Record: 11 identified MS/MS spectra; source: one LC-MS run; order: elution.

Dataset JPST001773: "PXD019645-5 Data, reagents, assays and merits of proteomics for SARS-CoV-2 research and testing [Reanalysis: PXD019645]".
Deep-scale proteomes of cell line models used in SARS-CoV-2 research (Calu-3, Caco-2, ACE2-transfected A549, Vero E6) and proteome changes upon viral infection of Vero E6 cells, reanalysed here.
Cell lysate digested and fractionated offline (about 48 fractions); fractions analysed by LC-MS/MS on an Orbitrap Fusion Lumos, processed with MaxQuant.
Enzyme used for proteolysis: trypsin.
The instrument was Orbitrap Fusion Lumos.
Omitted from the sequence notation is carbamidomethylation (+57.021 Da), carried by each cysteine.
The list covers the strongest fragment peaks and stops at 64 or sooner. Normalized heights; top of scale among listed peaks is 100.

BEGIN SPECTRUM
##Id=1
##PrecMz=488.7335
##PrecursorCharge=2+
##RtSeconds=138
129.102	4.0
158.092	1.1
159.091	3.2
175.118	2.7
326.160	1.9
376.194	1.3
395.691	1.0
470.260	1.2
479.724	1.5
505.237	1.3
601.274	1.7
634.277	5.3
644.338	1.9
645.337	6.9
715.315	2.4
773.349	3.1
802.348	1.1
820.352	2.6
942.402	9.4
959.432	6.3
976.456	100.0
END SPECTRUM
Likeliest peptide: WREENSR (almost certain, 99%)
Molecular formula: C40H61N15O14 | Precursor mass error: +0.2 ppm | Share of listed intensity explained: 80% | Measured neutral mass: 975.452 Da | Stretches of unproven order: none
Assigned peaks:
158.09: y1-NH3
159.09: Imm-W
175.12: y1
326.16: b2-NH3
376.19: y3
395.69: y6++
479.72: p-H2O++
505.24: y4
601.27: b4
634.28: y5
715.32: b5
773.35: y6-NH3
802.35: b6
976.46: p

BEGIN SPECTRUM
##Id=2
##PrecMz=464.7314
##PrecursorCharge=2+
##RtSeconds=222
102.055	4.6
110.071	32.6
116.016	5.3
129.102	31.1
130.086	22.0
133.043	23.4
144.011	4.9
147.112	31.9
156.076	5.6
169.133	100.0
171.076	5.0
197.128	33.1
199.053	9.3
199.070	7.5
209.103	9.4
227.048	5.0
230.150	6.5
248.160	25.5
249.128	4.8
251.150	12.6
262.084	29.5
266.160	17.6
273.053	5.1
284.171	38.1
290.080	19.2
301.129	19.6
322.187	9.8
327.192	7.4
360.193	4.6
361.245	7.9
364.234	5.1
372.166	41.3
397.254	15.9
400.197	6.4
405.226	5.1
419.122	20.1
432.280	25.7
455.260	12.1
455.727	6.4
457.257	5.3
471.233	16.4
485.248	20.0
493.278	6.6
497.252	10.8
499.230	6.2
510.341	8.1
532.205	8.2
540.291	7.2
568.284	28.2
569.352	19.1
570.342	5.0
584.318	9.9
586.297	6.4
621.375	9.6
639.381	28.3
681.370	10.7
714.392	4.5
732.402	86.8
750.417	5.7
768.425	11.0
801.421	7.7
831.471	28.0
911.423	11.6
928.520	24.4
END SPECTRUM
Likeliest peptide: CEEILHK (almost certain, 99%)
Molecular formula: C39H65N11O13S | Precursor mass error: -0.2 ppm | Share of listed intensity explained: 35% | Measured neutral mass: 927.448 Da | Stretches of unproven order: none
Assigned peaks:
102.06: Imm-E
110.07: Imm-H
129.10: y1-H2O
130.09: y1-NH3
133.04: a1
147.11: y1
262.08: a2
266.16: y2-H2O
284.17: y2
290.08: b2
364.23: int(ILH)
397.25: y3
419.12: b3
455.73: p-H2O++
493.28: int(EILH)
510.34: y4
532.21: b4
621.38: y5-H2O
639.38: y5
750.42: y6-H2O
768.43: y6

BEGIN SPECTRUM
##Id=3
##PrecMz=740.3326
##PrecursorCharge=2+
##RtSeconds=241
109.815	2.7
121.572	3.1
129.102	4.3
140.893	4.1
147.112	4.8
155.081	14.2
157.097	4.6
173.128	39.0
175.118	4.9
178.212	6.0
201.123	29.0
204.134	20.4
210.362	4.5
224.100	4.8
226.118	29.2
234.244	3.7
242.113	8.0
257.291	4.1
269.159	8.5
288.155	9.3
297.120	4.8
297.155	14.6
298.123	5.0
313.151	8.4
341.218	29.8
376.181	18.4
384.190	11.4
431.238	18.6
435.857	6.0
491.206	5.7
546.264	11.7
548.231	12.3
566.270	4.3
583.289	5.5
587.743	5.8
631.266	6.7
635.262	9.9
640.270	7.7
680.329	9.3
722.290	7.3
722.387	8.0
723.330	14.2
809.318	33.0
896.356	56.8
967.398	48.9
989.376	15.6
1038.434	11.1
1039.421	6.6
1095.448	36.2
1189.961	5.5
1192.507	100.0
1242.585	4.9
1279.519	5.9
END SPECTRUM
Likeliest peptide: SLSPGAASSSSGDGDGK (almost certain, 99%)
Molecular formula: C57H94N18O28 | Precursor mass error: +1.5 ppm | Share of listed intensity explained: 74% | Measured neutral mass: 1478.651 Da | Stretches of unproven order: S1-L2, G14-D15
Assigned peaks:
129.10: y1-H2O
147.11: y1
155.08: int(PG)
173.13: a2
201.12: b2
204.13: y2
224.10: int(SPG-H2O)
226.12: int(PGA)
242.11: int(SPG)
288.16: b3
297.16: int(PGAA)
313.15: int(SPGA)
376.18: y4
384.19: int(PGAAS)
491.21: y5
548.23: y6
587.74: y14-H2O++
631.27: y15-H2O++
635.26: y7
640.27: y15++
722.29: y8
809.32: y9
896.36: y10
967.40: y11
1038.43: y12
1095.45: y13
1192.51: y14
1279.52: y15

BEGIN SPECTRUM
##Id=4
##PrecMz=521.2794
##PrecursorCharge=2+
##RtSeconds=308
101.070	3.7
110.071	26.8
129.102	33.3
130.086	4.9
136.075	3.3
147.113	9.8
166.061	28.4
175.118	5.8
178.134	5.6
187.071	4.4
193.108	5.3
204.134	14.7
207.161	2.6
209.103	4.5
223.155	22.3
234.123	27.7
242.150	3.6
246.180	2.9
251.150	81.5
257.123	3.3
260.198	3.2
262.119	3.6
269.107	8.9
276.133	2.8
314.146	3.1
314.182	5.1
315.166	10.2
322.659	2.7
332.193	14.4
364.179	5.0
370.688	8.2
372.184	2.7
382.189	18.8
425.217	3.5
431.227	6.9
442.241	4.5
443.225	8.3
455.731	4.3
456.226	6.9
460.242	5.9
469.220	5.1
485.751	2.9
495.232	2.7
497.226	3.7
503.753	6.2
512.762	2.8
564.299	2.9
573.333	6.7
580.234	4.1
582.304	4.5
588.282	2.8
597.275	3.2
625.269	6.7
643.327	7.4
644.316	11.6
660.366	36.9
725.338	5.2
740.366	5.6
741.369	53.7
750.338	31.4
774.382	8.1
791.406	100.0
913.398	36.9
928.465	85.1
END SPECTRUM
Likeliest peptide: LHMSLQQGK (almost certain, 99%)
Molecular formula: C44H76N14O13S | Precursor mass error: +0.5 ppm | Share of listed intensity explained: 63% | Measured neutral mass: 1040.544 Da | Stretches of unproven order: none
Assigned peaks:
101.07: Imm-Q
110.07: Imm-H
129.10: y1-H2O
130.09: y1-NH3
147.11: y1
204.13: y2
223.16: a2
242.15: int(LQ)
251.15: b2
257.12: int(QQ)
269.11: int(HM)
314.15: int(QQG)
314.18: y3-H2O
315.17: y3-NH3
332.19: y3
364.18: b3-H2O
382.19: b3
442.24: y4-H2O
443.23: y4-NH3
455.73: y8-H2O++
456.23: y8-NH3++
469.22: b4
512.76: p-NH3++
564.30: b5-H2O
573.33: y5
582.30: b5
660.37: y6
774.38: y7-NH3
791.41: y7
928.47: y8

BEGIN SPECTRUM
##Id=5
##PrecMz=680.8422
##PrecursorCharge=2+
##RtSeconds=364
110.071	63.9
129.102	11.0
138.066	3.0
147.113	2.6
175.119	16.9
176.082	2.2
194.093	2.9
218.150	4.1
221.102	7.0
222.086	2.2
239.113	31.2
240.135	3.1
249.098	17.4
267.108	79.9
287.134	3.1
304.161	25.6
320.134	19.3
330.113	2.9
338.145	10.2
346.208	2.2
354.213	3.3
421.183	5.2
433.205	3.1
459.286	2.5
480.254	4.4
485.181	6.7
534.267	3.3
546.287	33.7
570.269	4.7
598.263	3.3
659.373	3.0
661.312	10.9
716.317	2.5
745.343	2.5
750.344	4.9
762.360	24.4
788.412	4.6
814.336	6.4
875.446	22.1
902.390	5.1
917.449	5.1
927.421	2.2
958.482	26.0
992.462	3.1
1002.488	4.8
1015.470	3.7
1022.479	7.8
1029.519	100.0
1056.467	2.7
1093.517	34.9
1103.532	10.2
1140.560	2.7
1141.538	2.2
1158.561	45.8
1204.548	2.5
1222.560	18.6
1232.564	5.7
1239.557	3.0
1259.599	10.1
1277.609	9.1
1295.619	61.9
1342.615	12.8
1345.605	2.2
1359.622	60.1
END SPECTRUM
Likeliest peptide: KEWEEAELQAK (highly likely, 90%)
Molecular formula: C60H93N15O21 | Precursor mass error: +2.1 ppm | Share of listed intensity explained: 7% | Measured neutral mass: 1359.670 Da | Stretches of unproven order: A6-E7
Assigned peaks:
129.10: y1-H2O
147.11: y1
218.15: y2
240.14: b2-H2O
346.21: y3
459.29: y4
659.37: y6
788.41: y7
902.39: b7
917.45: y8
1015.47: b8
1103.53: y9
1232.56: y10

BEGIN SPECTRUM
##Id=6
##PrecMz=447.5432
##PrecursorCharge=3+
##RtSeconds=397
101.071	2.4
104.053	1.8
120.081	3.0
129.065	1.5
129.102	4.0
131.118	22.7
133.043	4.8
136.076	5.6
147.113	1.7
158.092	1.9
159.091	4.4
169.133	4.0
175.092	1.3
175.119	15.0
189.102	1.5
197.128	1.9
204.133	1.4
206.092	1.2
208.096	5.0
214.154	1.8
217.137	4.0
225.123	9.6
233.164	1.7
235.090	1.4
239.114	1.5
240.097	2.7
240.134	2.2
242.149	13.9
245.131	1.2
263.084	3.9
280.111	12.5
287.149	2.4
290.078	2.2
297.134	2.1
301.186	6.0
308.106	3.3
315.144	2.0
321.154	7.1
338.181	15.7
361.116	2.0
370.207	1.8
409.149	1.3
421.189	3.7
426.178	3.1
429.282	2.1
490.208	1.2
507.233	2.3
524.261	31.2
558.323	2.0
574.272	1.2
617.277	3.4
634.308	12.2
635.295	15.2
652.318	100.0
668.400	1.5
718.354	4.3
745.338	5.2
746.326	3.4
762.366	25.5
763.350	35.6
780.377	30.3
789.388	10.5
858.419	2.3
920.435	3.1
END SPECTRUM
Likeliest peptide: CFLMACEKPGK (highly likely, 90%)
Molecular formula: C57H93N15O16S3 | Precursor mass error: -0.7 ppm | Share of listed intensity explained: 13% | Measured neutral mass: 1339.608 Da | Stretches of unproven order: C1-F2
Assigned peaks:
104.05: Imm-M
120.08: Imm-F
129.10: y1-H2O
133.04: a1
147.11: y1
204.13: y2
280.11: a2
301.19: y3
308.11: b2
421.19: b3
429.28: y4
558.32: y5
718.35: y6
789.39: y7
920.44: y8

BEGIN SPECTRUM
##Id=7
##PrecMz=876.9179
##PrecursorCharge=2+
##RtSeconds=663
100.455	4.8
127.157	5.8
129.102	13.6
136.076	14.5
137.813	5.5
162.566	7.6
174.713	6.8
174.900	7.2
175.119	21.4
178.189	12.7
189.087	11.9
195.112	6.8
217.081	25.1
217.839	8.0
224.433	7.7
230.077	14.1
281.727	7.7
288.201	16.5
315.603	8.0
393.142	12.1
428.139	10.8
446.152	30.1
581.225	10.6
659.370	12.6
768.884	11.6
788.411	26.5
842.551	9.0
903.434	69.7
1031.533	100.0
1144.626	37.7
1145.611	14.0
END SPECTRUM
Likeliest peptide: SENDYLKDEIEELR (almost certain, 99%)
Molecular formula: C74H117N19O30 | Precursor mass error: -0.1 ppm | Share of listed intensity explained: 75% | Measured neutral mass: 1751.821 Da | Stretches of unproven order: S1-E2, N3-D4, I10-E12
Assigned peaks:
136.08: Imm-Y
175.12: y1
189.09: a2
217.08: b2
230.08: int(ND)
288.20: y2
393.14: int(NDY)
428.14: b4-H2O
446.15: b4
659.37: y5
768.88: y12++
788.41: y6
903.43: y7
1031.53: y8
1144.63: y9

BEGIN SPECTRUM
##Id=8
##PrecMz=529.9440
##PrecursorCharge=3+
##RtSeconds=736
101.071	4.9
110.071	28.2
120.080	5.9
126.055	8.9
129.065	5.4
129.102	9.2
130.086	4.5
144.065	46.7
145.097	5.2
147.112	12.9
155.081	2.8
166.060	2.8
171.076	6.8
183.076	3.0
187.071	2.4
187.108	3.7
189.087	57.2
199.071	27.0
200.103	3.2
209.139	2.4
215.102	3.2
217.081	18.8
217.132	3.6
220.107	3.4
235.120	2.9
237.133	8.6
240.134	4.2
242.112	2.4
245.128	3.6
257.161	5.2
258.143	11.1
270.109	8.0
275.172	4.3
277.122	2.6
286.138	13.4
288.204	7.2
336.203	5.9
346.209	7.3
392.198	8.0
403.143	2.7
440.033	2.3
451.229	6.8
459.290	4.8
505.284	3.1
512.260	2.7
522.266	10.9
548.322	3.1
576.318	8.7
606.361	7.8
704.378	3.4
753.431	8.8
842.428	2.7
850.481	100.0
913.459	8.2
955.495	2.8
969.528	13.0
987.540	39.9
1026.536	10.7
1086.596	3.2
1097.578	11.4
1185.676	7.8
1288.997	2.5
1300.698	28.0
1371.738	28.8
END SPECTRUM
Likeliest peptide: DTADVVHPFFLAQK (almost certain, 99%)
Molecular formula: C74H110N18O21 | Precursor mass error: +0.6 ppm | Share of listed intensity explained: 75% | Measured neutral mass: 1586.810 Da | Stretches of unproven order: D1-T2
Assigned peaks:
101.07: Imm-Q
110.07: Imm-H
120.08: Imm-F
129.10: y1-H2O
130.09: y1-NH3
147.11: y1
187.07: int(AD)
187.11: int(DV-CO)
189.09: a2
199.07: b2-H2O
200.10: int(AQ)
209.14: int(VH-CO)
215.10: int(DV)
217.08: b2
217.13: int(PF-CO)
235.12: int(HP)
237.13: int(VH)
245.13: int(PF)
257.16: y2-H2O
258.14: y2-NH3
270.11: b3-H2O
275.17: y2
286.14: int(ADV)
336.20: int(VVH)
346.21: y3
392.20: int(PFF)
403.14: b4
451.23: int(DVVH)
459.29: y4
576.32: int(PFFLA)
606.36: y5
704.38: int(PFFLAQ)
753.43: y6
850.48: y7
987.54: y8
1086.60: y9
1185.68: y10
1300.70: y11
1371.74: y12

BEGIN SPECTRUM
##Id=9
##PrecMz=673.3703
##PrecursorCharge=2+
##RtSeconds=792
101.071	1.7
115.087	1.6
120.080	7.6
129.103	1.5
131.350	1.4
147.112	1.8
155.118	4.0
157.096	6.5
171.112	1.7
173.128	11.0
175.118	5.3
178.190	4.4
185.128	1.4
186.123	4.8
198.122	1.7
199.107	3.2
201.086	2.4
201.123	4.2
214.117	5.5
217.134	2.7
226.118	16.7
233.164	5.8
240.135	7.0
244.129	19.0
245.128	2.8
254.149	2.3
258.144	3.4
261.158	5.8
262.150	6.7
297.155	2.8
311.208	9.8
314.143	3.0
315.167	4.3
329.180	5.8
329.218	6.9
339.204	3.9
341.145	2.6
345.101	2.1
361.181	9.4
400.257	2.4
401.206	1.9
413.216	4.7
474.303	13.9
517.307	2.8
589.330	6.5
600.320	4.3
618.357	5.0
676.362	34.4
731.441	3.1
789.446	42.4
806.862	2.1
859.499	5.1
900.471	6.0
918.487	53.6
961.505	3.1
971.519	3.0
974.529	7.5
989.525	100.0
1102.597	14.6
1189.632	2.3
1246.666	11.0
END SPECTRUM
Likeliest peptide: VGSIAELSDLVSR (almost certain, 99%)
Molecular formula: C57H100N16O21 | Precursor mass error: +0.9 ppm | Share of listed intensity explained: 71% | Measured neutral mass: 1344.726 Da | Stretches of unproven order: L10-V11
Assigned peaks:
129.10: a2
157.10: b2
173.13: int(SI-CO)
175.12: y1
185.13: int(IA)
201.09: int(AE)
201.12: int(SI)
226.12: b3-H2O
240.14: int(GSI-H2O)
244.13: b3
258.14: int(GSI)
262.15: y2
329.18: int(GSIA)
339.20: b4-H2O
401.21: int(SIAE)
474.30: y4
589.33: y5
676.36: y6
789.45: y7
900.47: y8-H2O
918.49: y8
971.52: y9-H2O
989.53: y9
1189.63: y11
1246.67: y12

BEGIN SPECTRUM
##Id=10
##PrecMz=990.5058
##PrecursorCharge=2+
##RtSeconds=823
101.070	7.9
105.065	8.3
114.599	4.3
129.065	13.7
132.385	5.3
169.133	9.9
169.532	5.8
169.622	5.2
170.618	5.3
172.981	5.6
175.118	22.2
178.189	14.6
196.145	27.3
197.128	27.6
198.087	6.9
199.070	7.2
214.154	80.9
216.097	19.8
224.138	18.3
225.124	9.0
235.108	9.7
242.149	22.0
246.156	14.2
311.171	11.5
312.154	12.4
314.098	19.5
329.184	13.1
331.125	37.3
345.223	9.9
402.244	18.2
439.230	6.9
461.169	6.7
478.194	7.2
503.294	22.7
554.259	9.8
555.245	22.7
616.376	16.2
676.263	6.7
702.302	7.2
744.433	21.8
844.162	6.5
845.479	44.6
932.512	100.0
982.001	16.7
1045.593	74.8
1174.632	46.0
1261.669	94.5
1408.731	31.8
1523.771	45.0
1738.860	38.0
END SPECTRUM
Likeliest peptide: QISQDFSELSTQLTGVAR (almost certain, 99%)
Molecular formula: C84H138N24O31 | Precursor mass error: +0.5 ppm | Share of listed intensity explained: 84% | Measured neutral mass: 1978.997 Da | Stretches of unproven order: Q1-I2
Assigned peaks:
101.07: a1
175.12: y1
198.09: int(SQ-H2O)
214.15: a2
216.10: int(SQ)
224.14: b2-H2O
225.12: b2-NH3
235.11: int(FS)
242.15: b2
246.16: y2
311.17: b3-H2O
312.15: b3-NH3
329.18: b3
331.13: int(SQD)
345.22: y3
402.24: y4
439.23: b4-H2O
478.19: int(SQDF)
503.29: y5
554.26: b5-H2O
555.25: b5-NH3
616.38: y6
702.30: b6-NH3
744.43: y7
845.48: y8
932.51: y9
982.00: p-NH3++
1045.59: y10
1174.63: y11
1261.67: y12
1408.73: y13
1523.77: y14
1738.86: y16

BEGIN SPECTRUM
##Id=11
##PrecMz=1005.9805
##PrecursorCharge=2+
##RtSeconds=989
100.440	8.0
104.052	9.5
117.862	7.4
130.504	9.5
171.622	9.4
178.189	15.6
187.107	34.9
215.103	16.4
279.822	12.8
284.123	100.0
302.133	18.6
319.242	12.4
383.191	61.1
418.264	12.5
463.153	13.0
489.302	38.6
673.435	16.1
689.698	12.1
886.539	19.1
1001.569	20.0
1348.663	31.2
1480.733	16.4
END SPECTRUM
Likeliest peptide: DVSVMMSEMDVNAIAGTLK (highly likely, 90%)
Molecular formula: C83H143N21O30S3 | Precursor mass error: -0.4 ppm | Share of listed intensity explained: 76% | Measured neutral mass: 2009.946 Da | Stretches of unproven order: D1-V2, V4-M6, S7-M9, V11-N12, A13-I14, G16-K19
Assigned peaks:
104.05: Imm-M
187.11: a2
215.10: b2
284.12: b3-H2O
302.13: b3
383.19: b4-H2O
418.26: y4
489.30: y5
673.44: y7
886.54: y9
1001.57: y10
1348.66: y13